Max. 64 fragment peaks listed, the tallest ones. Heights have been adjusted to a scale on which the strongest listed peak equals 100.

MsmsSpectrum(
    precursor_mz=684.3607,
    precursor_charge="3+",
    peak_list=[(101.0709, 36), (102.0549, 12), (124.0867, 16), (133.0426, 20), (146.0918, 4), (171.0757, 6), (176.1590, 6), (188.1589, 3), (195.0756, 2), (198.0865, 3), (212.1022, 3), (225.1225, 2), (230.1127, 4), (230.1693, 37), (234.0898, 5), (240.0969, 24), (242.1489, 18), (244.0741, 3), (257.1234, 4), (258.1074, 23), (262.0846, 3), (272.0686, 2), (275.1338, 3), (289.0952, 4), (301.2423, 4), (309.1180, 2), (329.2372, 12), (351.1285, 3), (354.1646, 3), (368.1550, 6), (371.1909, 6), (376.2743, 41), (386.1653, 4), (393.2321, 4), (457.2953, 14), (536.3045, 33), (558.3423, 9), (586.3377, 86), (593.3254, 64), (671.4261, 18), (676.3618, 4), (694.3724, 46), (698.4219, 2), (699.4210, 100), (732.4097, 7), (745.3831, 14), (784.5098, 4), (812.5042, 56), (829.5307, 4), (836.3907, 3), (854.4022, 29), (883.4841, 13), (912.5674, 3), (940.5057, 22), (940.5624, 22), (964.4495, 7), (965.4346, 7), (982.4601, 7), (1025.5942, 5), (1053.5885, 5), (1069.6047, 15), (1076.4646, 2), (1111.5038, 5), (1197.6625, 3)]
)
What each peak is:
mz,ion
101.0709,Imm-Q
102.0549,Imm-E
133.0426,Imm-C(cam)
230.1127,int QE-CO
230.1693,tag ion
234.0898,int C(cam)T-CO
240.0969,int QE-H2O
242.1489,int LQ
244.0741,int C(cam)T-H2O
258.1074,int QE
262.0846,int C(cam)T
289.0952,int QC(cam)
301.2423,a1+
329.2372,b1+
368.1550,int QEQ-H2O
371.1909,int QEI
376.2743,y1+
386.1653,int QEQ
457.2953,b2+
536.3045,y2+
558.3423,a3+
586.3377,b3+
593.3254,y3+
671.4261,a4+
676.3618,y4-H2O+
694.3724,y4+
699.4210,b4+
784.5098,a5+
812.5042,b5+
836.3907,y5-H2O+
854.4022,y5+
912.5674,a6+
940.5624,b6+
964.4495,y6-H2O+
965.4346,y6-NH3+
982.4601,y6+
1069.6047,b7+
1111.5038,y7+
1197.6625,b8+
Peptide: (tmt)-VQEILQEQC(cam)TGC(cam)K(tmt)
Match probability: 99%
PTMs: a TMT 6/10/11-plex tag on the N-terminus, carbamidomethylation on C9, carbamidomethylation on C12 and a TMT 6/10/11-plex tag on K13
Chemical formula: C80[13C]8H149N21[15N]2O28S2
Calculated monoisotopic mass: 2050.0593 Da
Mass error: +0.5 ppm
Protein: Uncharacterized protein (NEMVEDRAFT_v1g207295, A7S5X4)
Residues: 261-273
Taxon: Nematostella vectensis
Neutral mass: 2050.060 Da
Order taken from the database: none

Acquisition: Taxon: Nematostella vectensis. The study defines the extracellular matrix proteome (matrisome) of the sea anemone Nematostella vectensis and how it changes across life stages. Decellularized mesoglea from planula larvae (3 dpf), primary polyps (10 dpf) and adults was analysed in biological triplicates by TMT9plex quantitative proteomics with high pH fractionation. The sample: material: decellularized mesoglea (extracellular matrix). Protease for the digest: trypsin. Data acquired on Q Exactive.